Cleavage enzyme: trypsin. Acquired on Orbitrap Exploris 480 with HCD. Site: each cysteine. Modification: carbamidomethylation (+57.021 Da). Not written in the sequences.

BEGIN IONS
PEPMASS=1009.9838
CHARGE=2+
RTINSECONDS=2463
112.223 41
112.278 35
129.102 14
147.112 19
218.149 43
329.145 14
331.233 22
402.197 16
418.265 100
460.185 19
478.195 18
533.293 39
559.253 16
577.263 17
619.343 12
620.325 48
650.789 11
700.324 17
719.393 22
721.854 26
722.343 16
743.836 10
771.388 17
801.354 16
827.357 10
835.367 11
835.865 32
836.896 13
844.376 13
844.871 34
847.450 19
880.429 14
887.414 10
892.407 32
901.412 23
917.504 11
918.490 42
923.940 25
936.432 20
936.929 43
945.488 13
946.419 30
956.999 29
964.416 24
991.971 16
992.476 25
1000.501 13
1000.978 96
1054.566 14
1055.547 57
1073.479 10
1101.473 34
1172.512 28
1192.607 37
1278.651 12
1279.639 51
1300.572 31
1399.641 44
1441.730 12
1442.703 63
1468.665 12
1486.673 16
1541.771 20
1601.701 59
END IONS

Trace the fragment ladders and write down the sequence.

Given a precursor m/z of 1009.9838 and a charge of 2+, the neutral mass equals 2017.953 Da.

y ions, from the C-terminus, starting at water plus a proton (19.018):
y1 147.112: +128.094 = K
y2 218.149: +71.037 = A
y3 331.233: +113.084 = L/I
y4 418.265: +87.032 = S
y5 533.293: +115.028 = perhaps D
y6 620.325: +87.032 = S
y7 719.393: +99.068 = V
y8 847.450: +128.057 = Q
y9 918.490: +71.040 = A
y10 1055.547: +137.057 = H
y11 1192.607: +137.060 = H
y12 1279.639: +87.032 = S
y13 1442.703: +163.064 = Y
y14 1541.771: +99.068 = V
From the last y ion up to MH+: 477.19 = an unresolved gap

b ions, from the N-terminus, starting at a proton (1.007):
b? 478.195: +477.188 = an unresolved gap
b? 577.263: +99.068 = V
b? 827.357: +250.094 = a gap, perhaps S + Y
b? 964.416: +137.059 = H
b? 1101.473: +137.057 = H
b? 1172.512: +71.039 = A
b? 1300.572: +128.060 = Q
b? 1399.641: +99.069 = V
b? 1486.673: +87.032 = S
b? 1601.701: +115.028 = perhaps D

Result: [477.188 Da]VYSHHAQVS[115.028 Da]SLAK, incomplete where a mass is shown. I and L are not distinguished.

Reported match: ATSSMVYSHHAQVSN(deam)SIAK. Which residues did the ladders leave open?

The gap of 477.188 is ATSSM, calculated 477.189.
The gap of 115.028 is N(deam), calculated 115.027.
The whole peptide comes to 2017.953 Da, against 2017.953 measured.

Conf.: confident, 99%
Marked peaks:
- y4, 418.265
- precursor-18^2, 1000.978
- y13, 1442.703
- b15, 1601.701
- y10, 1055.547
- y12, 1279.639
- y6, 620.325
- b13, 1399.641
- y2, 218.149
- b18^2, 936.929
- y9, 918.490
- y5, 533.293
- y11, 1192.607
- b10, 1101.473
- b16^2, 844.871
- b17-18^2, 892.407
- b16-18^2, 835.865
- b12, 1300.572
- b11, 1172.512
- y13^2, 721.854
- y17^2, 923.940
- b9, 964.416
- b17^2, 901.412
- y3, 331.233
- y7, 719.393
- y14, 1541.771
- y8, 847.450
- y1, 147.112
- b5-18, 460.185
- b5, 478.195
- b6, 577.263
- y14^2, 771.388
- b13^2, 700.324
- b15^2, 801.354
- b6-18, 559.253
- b14, 1486.673
- b4-18, 329.145
- y1-18, 129.102
- y16^2, 880.429
- b14-18, 1468.665
- b12^2, 650.789
- a10, 1073.479
- b8, 827.357
- b14^2, 743.836